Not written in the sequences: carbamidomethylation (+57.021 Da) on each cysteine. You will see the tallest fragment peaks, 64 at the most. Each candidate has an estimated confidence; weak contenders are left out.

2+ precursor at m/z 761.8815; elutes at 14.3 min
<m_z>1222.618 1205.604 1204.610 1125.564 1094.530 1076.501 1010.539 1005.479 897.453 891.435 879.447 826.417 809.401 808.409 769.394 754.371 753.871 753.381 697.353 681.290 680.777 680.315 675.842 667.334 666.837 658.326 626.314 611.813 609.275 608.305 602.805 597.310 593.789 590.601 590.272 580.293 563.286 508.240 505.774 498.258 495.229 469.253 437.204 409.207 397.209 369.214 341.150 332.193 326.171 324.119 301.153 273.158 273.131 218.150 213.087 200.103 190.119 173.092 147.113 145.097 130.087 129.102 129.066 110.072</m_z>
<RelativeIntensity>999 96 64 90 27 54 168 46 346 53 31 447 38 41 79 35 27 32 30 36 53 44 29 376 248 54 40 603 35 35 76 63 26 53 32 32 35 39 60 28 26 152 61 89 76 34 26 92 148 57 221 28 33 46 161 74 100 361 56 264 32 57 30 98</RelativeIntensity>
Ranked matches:
- TAQPDLAGTAQHNAK, 0.99
Precursor mass error: -3.4 ppm
Matched intensity: 83%
Bond coverage: 12 of 14
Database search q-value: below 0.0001
Source protein: N5-carboxyaminoimidazole ribonucleotide mutase (purE, A0A6L9JJZ8)
Residues: 2-16
Precursor neutral mass: 1521.748 Da
Assignments:
147.11 y1
218.15 y2
332.19 y3
469.25 y4
597.31 y5
769.39 y7
826.42 y8
897.45 y9
1010.54 y10
505.77 y10^2
1125.56 y11
563.29 y11^2
1222.62 y12
611.81 y12^2
675.84 y13^2
173.09 b2
301.15 b3
626.31 b6
697.35 b7
754.37 b8
129.10 y1-H2O
130.09 y1-NH3
808.41 y8-H2O
879.45 y9-H2O
1204.61 y12-H2O
602.81 y12-H2O^2
666.84 y13-H2O^2
667.33 y13-NH3^2
608.31 b6-H2O
145.10 a2
273.16 a3
129.07 internal AG
200.10 internal AQ
213.09 internal PD
326.17 internal PDL
341.15 internal QPD
397.21 internal PDLA
110.07 imm H
809.40 y8-H2O+i

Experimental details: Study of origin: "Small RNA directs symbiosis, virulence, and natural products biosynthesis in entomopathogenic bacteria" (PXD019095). The sample derives from Photorhabdus laumondii. The peptides come from proteins digested with trypsin. Recorded on Q Exactive.